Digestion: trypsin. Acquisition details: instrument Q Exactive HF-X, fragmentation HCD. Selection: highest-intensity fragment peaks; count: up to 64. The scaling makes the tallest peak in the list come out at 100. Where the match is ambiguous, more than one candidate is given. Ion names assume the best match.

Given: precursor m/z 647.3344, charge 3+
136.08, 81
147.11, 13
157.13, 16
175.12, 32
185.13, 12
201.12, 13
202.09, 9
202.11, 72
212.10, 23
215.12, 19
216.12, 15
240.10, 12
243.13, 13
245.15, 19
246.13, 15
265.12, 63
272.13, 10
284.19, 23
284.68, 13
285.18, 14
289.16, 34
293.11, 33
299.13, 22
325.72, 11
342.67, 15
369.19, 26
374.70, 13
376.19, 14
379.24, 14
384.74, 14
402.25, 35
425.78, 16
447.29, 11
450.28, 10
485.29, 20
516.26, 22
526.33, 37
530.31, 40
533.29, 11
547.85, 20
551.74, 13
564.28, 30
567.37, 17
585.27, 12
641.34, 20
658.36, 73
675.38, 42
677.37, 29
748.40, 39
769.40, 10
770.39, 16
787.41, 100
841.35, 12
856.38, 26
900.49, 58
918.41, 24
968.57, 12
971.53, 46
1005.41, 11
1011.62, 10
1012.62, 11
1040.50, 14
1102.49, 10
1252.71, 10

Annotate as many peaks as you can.
m/z 175.12: y1
m/z 289.16: y2
m/z 402.25: y3
m/z 530.31: y4
m/z 658.36: y5
m/z 787.41: y6
m/z 900.49: y7
m/z 971.53: y8
m/z 1252.71: y11
m/z 675.38: y12 2+
m/z 293.11: b2
m/z 856.38: b8
m/z 1040.50: b10
m/z 272.13: y2-NH3
m/z 769.40: y6-H2O
m/z 770.39: y6-NH3
m/z 265.12: a2
m/z 157.13: int AL-CO
m/z 185.13: int AL
m/z 212.10: int PN
m/z 243.13: int LE
m/z 299.13: int PNS
m/z 379.24: int PPAL
m/z 564.28: int PNSPPA
m/z 136.08: imm Y

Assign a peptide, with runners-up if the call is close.
YEPNSPPALALEQQINR - very high

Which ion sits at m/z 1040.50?
m/z 1040.50 corresponds to b10, i.e. the first 10 residues (YEPNSPPALA), charge 1+.

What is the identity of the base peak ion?
You are looking at y6 at m/z 787.41, which corresponds to the last 6 residues (EQQINR), charge 1+.

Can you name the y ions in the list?
y1, y2, y3, y4, y5, y6, y7, y8, y11 and y12.